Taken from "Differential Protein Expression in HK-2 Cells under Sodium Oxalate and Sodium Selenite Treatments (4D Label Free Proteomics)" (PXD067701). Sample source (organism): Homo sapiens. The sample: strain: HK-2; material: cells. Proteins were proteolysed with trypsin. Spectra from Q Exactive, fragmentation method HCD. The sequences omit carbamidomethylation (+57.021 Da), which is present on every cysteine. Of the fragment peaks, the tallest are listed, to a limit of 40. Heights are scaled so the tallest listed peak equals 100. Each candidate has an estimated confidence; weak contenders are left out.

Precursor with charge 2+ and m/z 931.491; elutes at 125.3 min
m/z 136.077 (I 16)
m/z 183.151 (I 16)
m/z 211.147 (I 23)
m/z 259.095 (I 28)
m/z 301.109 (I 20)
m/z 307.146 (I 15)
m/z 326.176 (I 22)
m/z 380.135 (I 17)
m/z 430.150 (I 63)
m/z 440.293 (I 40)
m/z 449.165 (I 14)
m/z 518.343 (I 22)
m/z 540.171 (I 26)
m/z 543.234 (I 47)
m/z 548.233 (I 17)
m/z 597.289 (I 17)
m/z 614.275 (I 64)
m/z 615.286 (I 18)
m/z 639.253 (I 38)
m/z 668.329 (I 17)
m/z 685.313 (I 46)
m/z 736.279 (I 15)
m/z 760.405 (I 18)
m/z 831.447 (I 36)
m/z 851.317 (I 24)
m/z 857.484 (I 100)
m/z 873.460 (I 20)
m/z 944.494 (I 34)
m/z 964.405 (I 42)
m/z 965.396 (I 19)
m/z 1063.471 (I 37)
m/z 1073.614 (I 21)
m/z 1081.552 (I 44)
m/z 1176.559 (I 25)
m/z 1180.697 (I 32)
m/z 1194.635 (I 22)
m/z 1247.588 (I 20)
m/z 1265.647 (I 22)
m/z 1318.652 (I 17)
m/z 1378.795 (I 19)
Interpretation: [Acetyl]-SAPLDAALHALQEEQAR (90%)
Mods: acetylation on the N-terminus; Bond coverage: 6 of 16; Protein match: Interferon-induced 35 kDa protein (IFI35, P80217); Residues whose order the peaks leave open: S1-A2, P3-A6, L11-R17
Fragment ions:
y7	873.460
y8	944.494
y9	1081.552
y10	1194.635
y11	1265.647
y15 2+	831.447
b6	597.289
b7	668.329
y5-NH3	615.286